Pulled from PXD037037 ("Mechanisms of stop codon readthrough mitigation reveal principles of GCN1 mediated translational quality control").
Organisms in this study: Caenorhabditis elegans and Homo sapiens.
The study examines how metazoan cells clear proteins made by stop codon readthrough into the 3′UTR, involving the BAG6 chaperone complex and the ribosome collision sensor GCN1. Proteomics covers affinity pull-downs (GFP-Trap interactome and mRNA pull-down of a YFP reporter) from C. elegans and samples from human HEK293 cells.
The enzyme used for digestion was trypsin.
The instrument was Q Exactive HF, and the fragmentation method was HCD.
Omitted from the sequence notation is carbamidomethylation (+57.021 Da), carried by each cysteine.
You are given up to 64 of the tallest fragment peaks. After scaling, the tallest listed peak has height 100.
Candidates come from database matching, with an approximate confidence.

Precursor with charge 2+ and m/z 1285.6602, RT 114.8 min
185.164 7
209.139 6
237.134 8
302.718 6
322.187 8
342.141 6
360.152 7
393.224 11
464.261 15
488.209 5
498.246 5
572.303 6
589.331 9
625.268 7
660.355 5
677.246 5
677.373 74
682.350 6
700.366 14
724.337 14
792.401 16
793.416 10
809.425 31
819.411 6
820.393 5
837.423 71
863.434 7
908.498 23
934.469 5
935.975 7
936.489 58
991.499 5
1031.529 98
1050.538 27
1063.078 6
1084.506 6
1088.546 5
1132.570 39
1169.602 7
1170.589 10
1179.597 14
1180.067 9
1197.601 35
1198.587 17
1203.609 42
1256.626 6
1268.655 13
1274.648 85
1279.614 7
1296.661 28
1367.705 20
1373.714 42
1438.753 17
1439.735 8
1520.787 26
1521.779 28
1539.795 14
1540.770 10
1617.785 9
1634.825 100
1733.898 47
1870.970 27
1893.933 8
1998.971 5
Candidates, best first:
#1 VISGSQQHVNFVAATPAADNVAAFR	confident
PTMs: none
Intensity explained: 90%
Observed mass: 2569.306 Da
Peaks accounted for: 185.164 -> a2 | 209.139 -> int. HV-CO | 237.134 -> int. HV | 322.187 -> y2 | 360.152 -> int. SGSQ | 393.224 -> y3 | 464.261 -> y4 | 498.246 -> int. HVNF | 572.303 -> b6 | 660.355 -> y6-NH3 | 677.373 -> y6 | 682.350 -> b7-H2O | 700.366 -> b7 | 792.401 -> y7 | 809.425 -> a8 | 819.411 -> b8-H2O | 820.393 -> b8-NH3 | 837.423 -> b8 | 863.434 -> y8 | 908.498 -> a9 | 934.469 -> y9 | 935.975 -> y18^2 | 936.489 -> b9 | 991.499 -> y19-NH3^2 | 1031.529 -> y10 | 1050.538 -> b10 | 1132.570 -> y11 | 1169.602 -> a11 | 1170.589 -> y23-H2O^2 | 1179.597 -> y23^2 | 1197.601 -> b11 | 1198.587 -> b24^2 | 1203.609 -> y12 | 1256.626 -> y13-H2O | 1274.648 -> y13 | 1296.661 -> b12 | 1367.705 -> b13 | 1373.714 -> y14 | 1438.753 -> b14 | 1520.787 -> y15 | 1521.779 -> b15-H2O | 1539.795 -> b15 | 1617.785 -> y16-NH3 | 1634.825 -> y16 | 1733.898 -> y17 | 1870.970 -> y18 | 1893.933 -> b19